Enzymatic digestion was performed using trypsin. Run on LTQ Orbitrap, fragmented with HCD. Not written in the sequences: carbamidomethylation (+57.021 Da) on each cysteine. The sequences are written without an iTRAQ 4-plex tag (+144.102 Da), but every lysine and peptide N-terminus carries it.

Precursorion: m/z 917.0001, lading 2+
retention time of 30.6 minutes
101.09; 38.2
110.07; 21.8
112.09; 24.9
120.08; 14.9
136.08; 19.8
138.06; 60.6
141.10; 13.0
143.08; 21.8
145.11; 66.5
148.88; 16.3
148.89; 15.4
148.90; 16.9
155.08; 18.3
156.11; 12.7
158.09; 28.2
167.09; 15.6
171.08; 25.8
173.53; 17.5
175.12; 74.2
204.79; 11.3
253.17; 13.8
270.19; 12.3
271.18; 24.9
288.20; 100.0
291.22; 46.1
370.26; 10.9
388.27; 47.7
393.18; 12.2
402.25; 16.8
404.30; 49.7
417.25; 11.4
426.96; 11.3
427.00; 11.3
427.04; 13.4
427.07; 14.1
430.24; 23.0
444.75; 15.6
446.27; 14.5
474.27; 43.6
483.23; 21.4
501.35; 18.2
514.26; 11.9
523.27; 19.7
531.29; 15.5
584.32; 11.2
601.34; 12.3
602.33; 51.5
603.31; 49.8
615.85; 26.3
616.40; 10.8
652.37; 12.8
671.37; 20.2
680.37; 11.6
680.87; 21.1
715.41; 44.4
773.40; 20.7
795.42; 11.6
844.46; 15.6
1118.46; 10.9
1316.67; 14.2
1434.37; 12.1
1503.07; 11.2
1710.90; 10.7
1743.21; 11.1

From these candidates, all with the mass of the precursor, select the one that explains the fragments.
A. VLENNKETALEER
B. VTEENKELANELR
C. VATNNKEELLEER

VTEENKELANELR, option B.

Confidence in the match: 99%
Ions assigned:
- 112.09: imm. R-NH3
- 145.11: cleaved tag
- 158.09: y(1)-NH3
- 175.12: y(1)
- 270.19: y(2)-H2O
- 271.18: y(2)-NH3
- 288.20: y(2)
- 417.25: y(3)
- 446.27: a(3)
- 474.27: b(3)
- 514.26: y(4)-NH3
- 531.29: y(4)
- 602.33: y(5)
- 603.31: b(4)
- 615.85: y(9)++
- 671.37: y(10)-H2O++
- 680.37: y(10)++
- 715.41: y(6)
- 773.40: b(11)++
- 795.42: y(12)++
- 844.46: y(7)